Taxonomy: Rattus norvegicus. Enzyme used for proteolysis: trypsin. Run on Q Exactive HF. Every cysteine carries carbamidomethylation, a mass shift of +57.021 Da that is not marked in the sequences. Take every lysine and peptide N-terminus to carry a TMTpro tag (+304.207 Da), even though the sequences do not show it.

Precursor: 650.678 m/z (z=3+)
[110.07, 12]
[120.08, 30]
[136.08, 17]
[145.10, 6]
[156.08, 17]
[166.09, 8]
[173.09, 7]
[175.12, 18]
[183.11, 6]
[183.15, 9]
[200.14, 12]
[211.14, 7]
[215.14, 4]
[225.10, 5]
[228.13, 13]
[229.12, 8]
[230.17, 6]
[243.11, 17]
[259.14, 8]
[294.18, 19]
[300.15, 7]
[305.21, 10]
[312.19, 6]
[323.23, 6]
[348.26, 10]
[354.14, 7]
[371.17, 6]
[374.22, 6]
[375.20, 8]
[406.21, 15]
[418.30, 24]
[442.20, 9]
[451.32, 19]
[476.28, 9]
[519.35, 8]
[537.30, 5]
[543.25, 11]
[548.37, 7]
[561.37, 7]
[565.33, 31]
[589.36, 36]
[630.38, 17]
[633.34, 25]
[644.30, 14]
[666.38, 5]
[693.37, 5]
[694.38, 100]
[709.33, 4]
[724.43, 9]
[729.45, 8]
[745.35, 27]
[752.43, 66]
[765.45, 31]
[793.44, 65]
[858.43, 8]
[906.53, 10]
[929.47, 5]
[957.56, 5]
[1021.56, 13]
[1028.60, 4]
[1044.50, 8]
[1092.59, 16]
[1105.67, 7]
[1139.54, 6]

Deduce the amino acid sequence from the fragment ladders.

The precursor, m/z 650.678 with charge state 3+, has neutral mass 1949.012 Da.

y series, C-terminal end first, starting from the mass of water plus a proton (19.018):
y1 156.08: +137.06 = H
y2 243.11: +87.03 = S
y3 371.17: +128.06 = Q
y4 442.20: +71.03 = A
y5 543.25: +101.05 = T
y6 644.30: +101.05 = T
y7 745.35: +101.05 = T
y8 858.43: +113.08 = L/I
y9 929.47: +71.04 = A
y10 1044.50: +115.03 = D
From: last y ion; to: whole peptide (MH+); difference: 905.52 = an unread stretch

We read the b series from the N-terminus, starting from a proton (1.007):
b1 418.30: +417.29 = L/I with the terminal +304.21
b2 565.33: +147.03 = M(+15.99)
b3 694.38: +129.05 = E
b4 793.44: +99.06 = V
b5 906.53: +113.09 = L/I
b6 1021.56: +115.03 = D
b7 1092.59: +71.03 = A

The peptide in the match is IM(+15.99)EVIDAITTTAQSH, at 1949.010 Da by calculation. Note that the steps do not separate L from I.

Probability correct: 99%
Matched peaks: y1 = 156.08 | y2 = 243.11 | y3 = 371.17 | y4 = 442.20 | y5 = 543.25 | y6 = 644.30 | y7 = 745.35 | y8 = 858.43 | y9 = 929.47 | y10 = 1044.50 | b1 = 418.30 | b2 = 565.33 | b3 = 694.38 | b4 = 793.44 | b5 = 906.53 | b6 = 1021.56 | b7 = 1092.59 | y2-H2O = 225.10 | y3-NH3 = 354.14 | b3-CH4SO = 630.38 | b4-CH4SO = 729.45 | b6-CH4SO = 957.56 | b7-CH4SO = 1028.60 | a3 = 666.38 | a4 = 765.45 | int TA-CO = 145.10 | int TA = 173.09 | int IT = 215.14 | int EV = 229.12 | int IDA = 300.15 | immonium H = 110.07 | whole tag = 305.21